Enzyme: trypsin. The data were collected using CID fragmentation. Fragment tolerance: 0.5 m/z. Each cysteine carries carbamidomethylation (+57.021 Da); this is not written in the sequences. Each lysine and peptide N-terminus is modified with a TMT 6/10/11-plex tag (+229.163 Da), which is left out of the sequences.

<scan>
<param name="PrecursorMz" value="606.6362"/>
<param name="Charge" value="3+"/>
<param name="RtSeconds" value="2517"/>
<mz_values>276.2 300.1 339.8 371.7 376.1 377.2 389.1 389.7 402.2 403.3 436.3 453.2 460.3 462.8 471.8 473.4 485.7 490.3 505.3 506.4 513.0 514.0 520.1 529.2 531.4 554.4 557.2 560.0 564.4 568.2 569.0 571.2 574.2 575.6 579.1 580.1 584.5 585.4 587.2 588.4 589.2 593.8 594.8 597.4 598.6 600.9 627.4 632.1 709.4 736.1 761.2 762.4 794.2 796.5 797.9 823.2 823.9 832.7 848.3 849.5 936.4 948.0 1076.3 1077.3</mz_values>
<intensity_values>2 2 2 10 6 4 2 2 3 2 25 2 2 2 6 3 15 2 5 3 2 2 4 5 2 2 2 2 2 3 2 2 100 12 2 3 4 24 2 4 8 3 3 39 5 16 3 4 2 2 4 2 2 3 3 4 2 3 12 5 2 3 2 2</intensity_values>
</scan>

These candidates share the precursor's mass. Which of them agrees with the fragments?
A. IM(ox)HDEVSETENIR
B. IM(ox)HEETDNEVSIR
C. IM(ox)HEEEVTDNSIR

Answer: A

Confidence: 99%
Peak labels: y3 402.2 | y4 531.4 | y6 761.2 | y7 848.3 | y9 1076.3 | b3 627.4 | b4(2+) 371.7 | b5(2+) 436.3 | b6(2+) 485.7 | b7(2+) 529.2 | b8(2+) 593.8 | prec-H2O(3+) 600.9 | y6 13C 762.4 | y7 13C 849.5 | y9 13C 1077.3